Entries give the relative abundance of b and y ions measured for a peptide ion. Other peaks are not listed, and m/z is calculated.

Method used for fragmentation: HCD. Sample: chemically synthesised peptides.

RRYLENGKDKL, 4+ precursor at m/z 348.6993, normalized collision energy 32
132.102:24 <y1>;
157.108:17 <b2++>;
238.640:22 <b3++>;
252.163:5 <y4++>;
260.197:17 <y2>;
280.674:6 <y5++>;
295.182:44 <b4++>;
313.210:4 <b2>;
337.695:7 <y6++>;
339.858:3 <b8+++>;
359.703:100 <b5++>;
375.224:32 <y3>;
378.200:40 <b9+++>;
416.725:61 <b6++>;
420.898:39 <b10+++>;
445.236:67 <b7++>;
476.273:2 <b3>;
503.319:13 <y4>;
509.283:63 <b8++>;
560.340:8 <y5>;
566.797:71 <b9++>;
589.357:3 <b4>;
674.383:3 <y6>;
718.399:6 <b5>;
803.426:2 <y7>;
889.464:4 <b7>

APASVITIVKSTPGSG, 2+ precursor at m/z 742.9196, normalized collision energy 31
163.071:6 <y2>;
169.097:54 <b2>;
240.134:39 <b3>;
317.146:100 <y4>;
327.166:36 <b4>;
418.193:14 <y5>;
426.235:49 <b5>;
534.327:4 <b11++>;
539.319:22 <b6>;
623.356:4 <y13++>;
633.320:33 <y7>;
640.366:12 <b7>;
707.401:13 <y15++>;
732.389:50 <y8>;
753.451:5 <b8>;
845.473:27 <y9>;
852.519:5 <b9>;
946.520:70 <y10>;
1059.604:51 <y11>;
1158.673:10 <y12>;
1168.694:6 <b12>;
1245.705:9 <y13>;
1316.742:6 <y14>

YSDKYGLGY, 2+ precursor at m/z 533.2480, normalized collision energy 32
182.081:94 <y1>;
239.103:74 <y2>;
251.103:22 <b2>;
352.187:5 <y3>;
366.130:4 <b3>;
409.208:3 <y4>;
442.711:2 <b8++>;
494.225:24 <b4>;
572.271:20 <y5>;
657.288:8 <b5>;
700.366:22 <y6>;
714.309:17 <b6>;
815.393:61 <y7>;
827.393:17 <b7>;
884.415:24 <b8>;
902.425:100 <y8>